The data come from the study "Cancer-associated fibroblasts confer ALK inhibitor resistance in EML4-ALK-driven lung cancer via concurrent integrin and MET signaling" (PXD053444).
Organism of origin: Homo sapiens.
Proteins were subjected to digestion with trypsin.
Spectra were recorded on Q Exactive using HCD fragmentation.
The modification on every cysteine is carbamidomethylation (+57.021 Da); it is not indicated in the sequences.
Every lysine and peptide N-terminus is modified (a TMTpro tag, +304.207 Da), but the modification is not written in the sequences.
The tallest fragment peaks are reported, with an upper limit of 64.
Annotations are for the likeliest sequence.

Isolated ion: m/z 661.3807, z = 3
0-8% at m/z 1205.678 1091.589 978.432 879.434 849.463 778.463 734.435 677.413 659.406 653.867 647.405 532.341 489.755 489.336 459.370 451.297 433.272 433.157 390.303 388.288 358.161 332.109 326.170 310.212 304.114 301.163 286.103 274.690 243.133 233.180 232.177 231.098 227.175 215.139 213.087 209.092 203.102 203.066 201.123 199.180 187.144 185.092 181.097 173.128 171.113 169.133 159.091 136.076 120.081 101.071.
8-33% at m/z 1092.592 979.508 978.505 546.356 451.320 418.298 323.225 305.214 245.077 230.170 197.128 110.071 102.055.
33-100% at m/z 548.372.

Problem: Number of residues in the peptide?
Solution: 12 residues long.

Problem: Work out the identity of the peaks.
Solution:
451.32: y_1 +K
548.37: y_2 +P
274.69: y_2 2+
677.41: y_3 +E
778.46: y_4 +T
418.30: b_1 +L
546.36: b_2 +Q
647.41: b_3 +T
734.44: b_4 +S
849.46: b_5 +D
978.51: b_6 +E
1091.59: b_7 +L
659.41: y_3-H2O
390.30: a_1
187.14: internal LT-CO
197.13: internal LT-H2O
199.18: internal LL-CO
203.07: internal SD
203.10: internal TE-CO
213.09: internal TE-H2O
215.14: internal LT
227.18: internal LL
231.10: internal TE
243.13: internal EL
245.08: internal DE
286.10: internal TSD-H2O
304.11: internal TSD
332.11: internal SDE
358.16: internal DEL
433.16: internal TSDE
101.07: Q immonium
102.06: E immonium
305.21: intact tag
979.51: b_6 M+1
1092.59: b_7 M+1

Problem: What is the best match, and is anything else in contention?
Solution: LQTSDELLTEPK
Estimated confidence: 99%
Close rivals: n/a